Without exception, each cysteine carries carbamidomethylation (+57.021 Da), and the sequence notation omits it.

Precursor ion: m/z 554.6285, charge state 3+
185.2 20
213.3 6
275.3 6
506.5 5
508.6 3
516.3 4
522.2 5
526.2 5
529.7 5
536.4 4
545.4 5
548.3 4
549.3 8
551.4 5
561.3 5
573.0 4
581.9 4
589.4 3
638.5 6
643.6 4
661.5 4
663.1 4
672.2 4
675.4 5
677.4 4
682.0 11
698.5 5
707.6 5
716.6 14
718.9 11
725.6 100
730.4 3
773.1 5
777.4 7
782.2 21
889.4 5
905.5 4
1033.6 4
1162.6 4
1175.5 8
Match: VISSIEQKTDGNDKK
Conf.: 0.99
PTMs: none
Chemical formula: C69H120N20O27
Calculated mass: 1660.8632 Da
Matched intensity: 64%
Cleavages seen: 10 of 14
Protein's organism: Pogona vitticeps
Precursor neutral mass: 1660.864 Da
Stretches of unproven order: T9-D10, G11-D13
Fragment assignments: 725.6 -> y13++, 782.2 -> y14++, 185.2 -> a2, 716.6 -> y13-H2O++, 682.0 -> y12++, 777.4 -> y7, 638.5 -> y11++, 213.3 -> b2, 275.3 -> y2, 561.3 -> y5, 551.4 -> b10++, 1162.6 -> y10, 581.9 -> y10++, 905.5 -> y8, 1033.6 -> y9

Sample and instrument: Species: Pogona vitticeps. enzyme=trypsin. Mass spectrometer: Orbitrap Fusion Lumos. Fragment tolerance: 0.5 m/z.